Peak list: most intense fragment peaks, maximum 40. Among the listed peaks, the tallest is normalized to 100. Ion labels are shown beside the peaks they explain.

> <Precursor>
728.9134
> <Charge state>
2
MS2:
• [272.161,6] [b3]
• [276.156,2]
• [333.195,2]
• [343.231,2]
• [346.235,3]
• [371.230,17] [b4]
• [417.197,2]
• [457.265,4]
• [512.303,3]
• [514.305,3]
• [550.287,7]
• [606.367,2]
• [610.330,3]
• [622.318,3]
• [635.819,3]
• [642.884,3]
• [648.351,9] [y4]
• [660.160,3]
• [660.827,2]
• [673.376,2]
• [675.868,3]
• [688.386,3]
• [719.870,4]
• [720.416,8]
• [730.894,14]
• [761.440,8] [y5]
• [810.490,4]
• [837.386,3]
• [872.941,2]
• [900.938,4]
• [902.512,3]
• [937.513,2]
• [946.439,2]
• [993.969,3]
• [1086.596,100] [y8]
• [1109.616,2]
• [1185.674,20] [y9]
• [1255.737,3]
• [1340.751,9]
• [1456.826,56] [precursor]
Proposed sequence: TAVVPLDLVK(hib)C(cam)R [low]
Measured neutral mass: 1455.812 Da

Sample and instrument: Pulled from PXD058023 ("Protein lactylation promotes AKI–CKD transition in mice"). The sample is from Mus musculus. Recorded for this sample: material: kidney. Proteolytic enzyme: trypsin. For these measurements the instrument was timsTOF Pro. Fragment peaks have been charge-reduced to 1+ wherever their charge could be determined.